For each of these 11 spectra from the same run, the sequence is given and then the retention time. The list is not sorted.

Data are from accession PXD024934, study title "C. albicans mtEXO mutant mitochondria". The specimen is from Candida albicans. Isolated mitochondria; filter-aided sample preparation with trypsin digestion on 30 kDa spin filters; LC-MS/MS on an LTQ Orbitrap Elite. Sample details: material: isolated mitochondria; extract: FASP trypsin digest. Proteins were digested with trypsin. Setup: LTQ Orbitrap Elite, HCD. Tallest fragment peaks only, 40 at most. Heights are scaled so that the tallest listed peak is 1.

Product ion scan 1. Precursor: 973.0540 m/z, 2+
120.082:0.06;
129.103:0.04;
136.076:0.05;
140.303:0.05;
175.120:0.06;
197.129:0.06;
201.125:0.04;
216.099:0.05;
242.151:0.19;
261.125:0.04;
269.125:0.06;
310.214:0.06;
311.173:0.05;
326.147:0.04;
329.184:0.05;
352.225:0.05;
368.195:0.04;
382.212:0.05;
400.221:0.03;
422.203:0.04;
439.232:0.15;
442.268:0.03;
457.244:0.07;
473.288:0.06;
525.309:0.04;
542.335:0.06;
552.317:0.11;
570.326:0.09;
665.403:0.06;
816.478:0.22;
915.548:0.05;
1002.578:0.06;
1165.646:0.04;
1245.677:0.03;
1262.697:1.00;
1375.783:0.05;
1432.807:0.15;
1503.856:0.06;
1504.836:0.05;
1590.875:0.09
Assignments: 175.120 = y1 +R | 473.288 = y4 +ALN | 816.478 = y7 +PFV | 915.548 = y8 +V | 1002.578 = y9 +S | 1165.646 = y10 +Y | 1262.697 = y11 +P | 1375.783 = y12 +L | 1432.807 = y13 +G | 1503.856 = y14 +A | 1590.875 = y15 +S | 242.151 = b3 +GAL | 442.268 = b5 +LS | 570.326 = b7 +AG | 1245.677 = y11-NH3 | 552.317 = b7-H2O | 665.403 = b8-H2O | 542.335 = a7 | 197.129 = internal-VP | 201.125 = internal-LS | 216.099 = internal-SAG | 261.125 = internal-PY | 329.184 = internal-LSAG | 120.082 = immonium F | 136.076 = immonium Y
Top candidate: GALLSAGLPYSVPFVALNR - very high
RT: 151.3 min

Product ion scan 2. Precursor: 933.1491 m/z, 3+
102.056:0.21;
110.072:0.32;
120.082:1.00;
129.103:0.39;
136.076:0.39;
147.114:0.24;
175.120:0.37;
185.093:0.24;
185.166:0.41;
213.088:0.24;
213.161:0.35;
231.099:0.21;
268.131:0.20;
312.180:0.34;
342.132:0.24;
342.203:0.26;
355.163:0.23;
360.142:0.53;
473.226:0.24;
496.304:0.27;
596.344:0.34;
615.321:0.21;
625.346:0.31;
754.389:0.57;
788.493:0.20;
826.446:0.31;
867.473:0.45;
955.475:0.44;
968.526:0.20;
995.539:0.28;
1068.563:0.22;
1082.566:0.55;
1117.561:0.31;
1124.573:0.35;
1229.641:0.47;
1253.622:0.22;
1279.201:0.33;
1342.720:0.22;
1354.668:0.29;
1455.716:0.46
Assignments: 175.120 = y1 +R | 312.180 = y2 +H | 496.304 = y4 +AI | 625.346 = y5 +E | 754.389 = y6 +E | 867.473 = y7 +L | 995.539 = y8 +Q | 1124.573 = y9 +E | 1253.622 = y10 +E | 1354.668 = y11 +T | 1455.716 = y12 +T | 213.161 = b2 +VL | 342.203 = b3 +E | 826.446 = b7 | 968.526 = b9 +AA | 1082.566 = b10 +N | 1229.641 = b11 +F | 615.321 = b11^2 | 1342.720 = b12 +I | 185.166 = a2 | 213.088 = internal-TE-H2O | 231.099 = internal-TE | 342.132 = internal-TEE-H2O | 360.142 = internal-TEE | 102.056 = immonium E | 110.072 = immonium H | 120.082 = immonium F | 136.076 = immonium Y
Top candidate: VLELYHAAANFITTEEQLEEAIHR - very high
RT: 156.8 min

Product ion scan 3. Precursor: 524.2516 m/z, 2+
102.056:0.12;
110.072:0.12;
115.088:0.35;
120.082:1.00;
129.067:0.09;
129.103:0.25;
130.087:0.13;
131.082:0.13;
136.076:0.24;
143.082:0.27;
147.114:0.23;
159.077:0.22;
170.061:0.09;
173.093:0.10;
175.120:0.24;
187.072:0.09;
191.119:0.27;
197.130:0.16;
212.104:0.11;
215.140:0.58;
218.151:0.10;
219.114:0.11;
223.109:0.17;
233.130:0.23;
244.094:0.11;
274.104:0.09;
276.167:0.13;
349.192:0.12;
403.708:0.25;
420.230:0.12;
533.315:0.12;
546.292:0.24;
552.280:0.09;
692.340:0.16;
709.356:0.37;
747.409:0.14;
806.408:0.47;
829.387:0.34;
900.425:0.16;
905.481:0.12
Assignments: 175.120 = y1 +R | 276.167 = y2 +T | 552.280 = y4 +FE | 829.387 = y7 +GGY | 900.425 = y8 +A | 219.114 = b2 +FA | 191.119 = a2 | 102.056 = immonium E | 120.082 = immonium F | 136.076 = immonium Y
Top candidate: FAGGYFETR - very high
RT: 64.4 min

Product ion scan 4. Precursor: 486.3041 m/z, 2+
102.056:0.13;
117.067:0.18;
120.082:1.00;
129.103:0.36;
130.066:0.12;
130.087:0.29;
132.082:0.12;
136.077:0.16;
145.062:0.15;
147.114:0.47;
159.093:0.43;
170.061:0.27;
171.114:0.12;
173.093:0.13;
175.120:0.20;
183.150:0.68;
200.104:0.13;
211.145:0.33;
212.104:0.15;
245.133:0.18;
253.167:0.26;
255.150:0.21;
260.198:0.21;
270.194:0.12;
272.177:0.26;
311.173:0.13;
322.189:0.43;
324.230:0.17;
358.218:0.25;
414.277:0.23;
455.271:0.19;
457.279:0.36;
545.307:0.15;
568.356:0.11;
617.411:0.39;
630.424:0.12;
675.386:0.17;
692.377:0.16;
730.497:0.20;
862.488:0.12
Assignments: 147.114 = y1 +K | 260.198 = y2 +I | 617.411 = y5 +IML | 730.497 = y6 +I | 414.277 = y7^2 +P | 145.062 = b2 +GS | 129.103 = y1-H2O | 130.087 = y1-NH3 | 117.067 = a2 | 324.230 = internal-PII | 358.218 = internal-IIM | 455.271 = internal-PIIM | 568.356 = internal-PIIML
Top candidate: GSPIIMLIK - very high
RT: 102.5 min

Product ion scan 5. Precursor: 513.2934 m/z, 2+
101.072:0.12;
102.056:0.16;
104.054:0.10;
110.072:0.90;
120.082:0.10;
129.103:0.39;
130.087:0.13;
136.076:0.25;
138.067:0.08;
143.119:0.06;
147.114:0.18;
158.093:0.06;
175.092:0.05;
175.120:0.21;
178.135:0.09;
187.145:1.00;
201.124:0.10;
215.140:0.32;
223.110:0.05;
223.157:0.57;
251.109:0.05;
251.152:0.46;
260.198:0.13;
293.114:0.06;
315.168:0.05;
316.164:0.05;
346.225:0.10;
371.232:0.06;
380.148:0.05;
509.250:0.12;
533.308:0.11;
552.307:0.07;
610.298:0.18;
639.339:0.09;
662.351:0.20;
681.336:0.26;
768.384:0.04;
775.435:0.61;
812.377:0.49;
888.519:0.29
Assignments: 175.120 = y1 +R | 533.308 = y5 | 662.351 = y6 +E | 775.435 = y7 +I | 888.519 = y8 +L | 251.152 = b2 +HL | 158.093 = y1-NH3 | 316.164 = y3-NH3 | 346.225 = b3-H2O | 223.157 = a2 | 201.124 = internal-SL | 102.056 = immonium E | 110.072 = immonium H
Top candidate: HLIESLSAR - very high
RT: 41.7 min

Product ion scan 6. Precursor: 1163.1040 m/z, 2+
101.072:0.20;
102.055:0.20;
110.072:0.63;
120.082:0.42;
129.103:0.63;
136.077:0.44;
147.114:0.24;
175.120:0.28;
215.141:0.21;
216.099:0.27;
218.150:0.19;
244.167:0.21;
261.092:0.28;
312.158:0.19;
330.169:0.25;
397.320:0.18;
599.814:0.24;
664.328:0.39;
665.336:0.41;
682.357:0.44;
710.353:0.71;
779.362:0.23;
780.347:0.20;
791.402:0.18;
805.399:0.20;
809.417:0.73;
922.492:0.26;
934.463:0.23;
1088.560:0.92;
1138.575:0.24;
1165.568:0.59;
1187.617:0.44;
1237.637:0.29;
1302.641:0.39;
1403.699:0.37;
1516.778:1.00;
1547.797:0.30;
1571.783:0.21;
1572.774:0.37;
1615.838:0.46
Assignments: 175.120 = y1 +R | 664.328 = y5 | 779.362 = y6 +D | 1088.560 = y9 +PLV | 1187.617 = y10 +V | 1302.641 = y11 +D | 1403.699 = y12 +T | 1516.778 = y13 +L | 1615.838 = y14 +V | 215.141 = b2 +IT | 710.353 = b6 | 809.417 = b7 +V | 922.492 = b8 +L | 1138.575 = b10 +TD | 1237.637 = b11 +V | 791.402 = b7-H2O | 682.357 = a6 | 312.158 = internal-DVP | 330.169 = internal-LTD | 101.072 = immonium Q | 102.055 = immonium E | 110.072 = immonium H | 120.082 = immonium F
Top candidate: ITTEQHVLTDVPLVDNFPMR - very high
RT: 123.4 min

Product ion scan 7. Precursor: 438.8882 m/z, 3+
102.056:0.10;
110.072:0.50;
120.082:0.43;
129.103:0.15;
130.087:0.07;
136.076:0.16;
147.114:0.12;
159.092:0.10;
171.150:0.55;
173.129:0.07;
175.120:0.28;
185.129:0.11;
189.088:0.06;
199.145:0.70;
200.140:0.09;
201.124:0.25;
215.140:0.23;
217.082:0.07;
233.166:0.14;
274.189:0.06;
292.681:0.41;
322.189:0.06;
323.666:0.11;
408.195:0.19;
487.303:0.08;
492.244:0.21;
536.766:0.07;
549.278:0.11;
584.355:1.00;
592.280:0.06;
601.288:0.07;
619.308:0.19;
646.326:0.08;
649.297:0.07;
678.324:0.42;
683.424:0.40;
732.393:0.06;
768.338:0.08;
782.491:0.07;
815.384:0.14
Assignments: 175.120 = y1 +R | 492.244 = y4 +TSE | 678.324 = y5 +W | 815.384 = y6 +H | 408.195 = y6^2 | 536.766 = y9^2 +GSL | 601.288 = y10^2 +E | 592.280 = y10-H2O^2 | 215.140 = a2 | 102.056 = immonium E | 110.072 = immonium H | 159.092 = immonium W
Top candidate: LEGSLHWTSER - very high
RT: 54.5 min

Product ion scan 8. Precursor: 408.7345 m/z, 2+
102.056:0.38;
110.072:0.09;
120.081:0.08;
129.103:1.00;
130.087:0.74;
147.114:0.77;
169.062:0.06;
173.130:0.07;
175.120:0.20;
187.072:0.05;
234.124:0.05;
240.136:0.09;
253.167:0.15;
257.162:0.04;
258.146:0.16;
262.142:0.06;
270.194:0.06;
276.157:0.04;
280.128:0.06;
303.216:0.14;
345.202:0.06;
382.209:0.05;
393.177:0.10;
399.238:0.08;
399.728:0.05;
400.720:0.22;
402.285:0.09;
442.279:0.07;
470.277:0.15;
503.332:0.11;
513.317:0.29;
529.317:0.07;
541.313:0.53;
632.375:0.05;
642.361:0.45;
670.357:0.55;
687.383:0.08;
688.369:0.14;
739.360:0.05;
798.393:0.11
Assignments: 147.114 = y1 +K | 276.157 = y2 +E | 270.194 = b2 +IR | 399.238 = b3 +E | 470.277 = b4 +A | 541.313 = b5 +A | 670.357 = b6 +E | 129.103 = y1-H2O | 130.087 = y1-NH3 | 258.146 = y2-H2O | 253.167 = b2-NH3 | 382.209 = b3-NH3 | 442.279 = a4 | 513.317 = a5 | 642.361 = a6 | 399.728 = precursor-H2O^2 | 102.056 = immonium E
Top candidate: IREAAEK - very high
RT: 16.3 min

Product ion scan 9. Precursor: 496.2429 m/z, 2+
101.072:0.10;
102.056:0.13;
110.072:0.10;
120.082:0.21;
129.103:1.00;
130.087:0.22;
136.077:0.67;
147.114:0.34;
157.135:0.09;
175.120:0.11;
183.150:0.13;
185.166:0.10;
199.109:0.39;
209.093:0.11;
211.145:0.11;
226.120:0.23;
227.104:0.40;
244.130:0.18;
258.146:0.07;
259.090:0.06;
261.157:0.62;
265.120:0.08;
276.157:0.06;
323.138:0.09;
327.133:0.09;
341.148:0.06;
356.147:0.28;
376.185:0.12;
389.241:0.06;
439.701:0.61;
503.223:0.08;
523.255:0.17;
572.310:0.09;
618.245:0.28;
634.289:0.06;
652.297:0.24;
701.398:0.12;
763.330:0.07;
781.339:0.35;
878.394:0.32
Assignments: 147.114 = y1 +K | 261.157 = y2 +N | 376.185 = y3 +D | 523.255 = y4 +F | 652.297 = y5 +E | 781.339 = y6 +E | 878.394 = y7 +P | 439.701 = y7^2 | 211.145 = b2 +IP | 129.103 = y1-H2O | 130.087 = y1-NH3 | 244.130 = y2-NH3 | 634.289 = y5-H2O | 763.330 = y6-H2O | 183.150 = a2 | 199.109 = internal-PE-CO | 209.093 = internal-PE-H2O | 227.104 = internal-PE | 356.147 = internal-PEE | 618.245 = internal-PEEFD | 102.056 = immonium E | 120.082 = immonium F
Top candidate: IPEEFDNK - very high
RT: 39.7 min

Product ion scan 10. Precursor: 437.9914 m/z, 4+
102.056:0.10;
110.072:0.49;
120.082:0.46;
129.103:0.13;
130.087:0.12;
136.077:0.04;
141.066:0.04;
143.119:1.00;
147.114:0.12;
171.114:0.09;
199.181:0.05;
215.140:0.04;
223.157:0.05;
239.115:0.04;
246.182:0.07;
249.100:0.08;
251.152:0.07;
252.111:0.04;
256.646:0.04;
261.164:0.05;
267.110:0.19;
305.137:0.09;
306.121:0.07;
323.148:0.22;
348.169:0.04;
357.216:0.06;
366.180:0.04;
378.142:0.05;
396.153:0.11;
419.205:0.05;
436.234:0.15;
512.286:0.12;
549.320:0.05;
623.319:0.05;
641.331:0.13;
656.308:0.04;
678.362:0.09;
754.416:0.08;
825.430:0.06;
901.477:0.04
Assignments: 147.114 = y1 +K | 246.182 = y2 +V | 512.286 = y4 +HE | 256.646 = y4^2 | 641.331 = y5 +E | 754.416 = y6 +L | 901.477 = y7 +F | 171.114 = b2 +GI | 129.103 = y1-H2O | 130.087 = y1-NH3 | 357.216 = y3-H2O | 623.319 = y5-H2O | 143.119 = a2 | 223.157 = internal-HL-CO | 239.115 = internal-EH-CO | 249.100 = internal-EH-H2O | 251.152 = internal-HL | 252.111 = internal-NH | 267.110 = internal-EH | 323.148 = internal-ANH | 348.169 = internal-HEV-H2O | 366.180 = internal-HEV | 378.142 = internal-EHE-H2O | 396.153 = internal-EHE | 436.234 = internal-IANH | 102.056 = immonium E | 110.072 = immonium H | 120.082 = immonium F
Top candidate: GIANHLIEFLEHEVK - very high
RT: 141.0 min

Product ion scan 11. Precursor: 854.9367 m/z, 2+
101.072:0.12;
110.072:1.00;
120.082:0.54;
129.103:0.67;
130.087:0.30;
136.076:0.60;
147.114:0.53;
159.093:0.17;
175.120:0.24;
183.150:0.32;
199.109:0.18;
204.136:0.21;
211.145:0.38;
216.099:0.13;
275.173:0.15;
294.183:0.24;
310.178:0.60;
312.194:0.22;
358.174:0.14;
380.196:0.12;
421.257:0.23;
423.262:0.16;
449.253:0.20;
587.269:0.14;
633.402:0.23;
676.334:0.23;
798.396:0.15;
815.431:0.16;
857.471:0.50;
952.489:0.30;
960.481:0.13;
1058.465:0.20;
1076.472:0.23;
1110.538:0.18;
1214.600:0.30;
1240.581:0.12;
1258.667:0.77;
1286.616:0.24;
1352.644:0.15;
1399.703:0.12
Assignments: 147.114 = y1 +K | 310.178 = y2 +Y | 423.262 = y3 +L | 633.402 = y5 +PL | 1214.600 = y10 | 676.334 = y11^2 +H | 798.396 = y13^2 +PF | 211.145 = b2 +LP | 1076.472 = b9 | 587.269 = b10^2 +P | 1286.616 = b11 +L | 1399.703 = b12 +L | 129.103 = y1-H2O | 130.087 = y1-NH3 | 1110.538 = y9-NH3 | 1058.465 = b9-H2O | 183.150 = a2 | 110.072 = immonium H | 120.082 = immonium F | 136.076 = immonium Y
Top candidate: LPFHSEDYSPLLYK - very high
RT: 95.2 min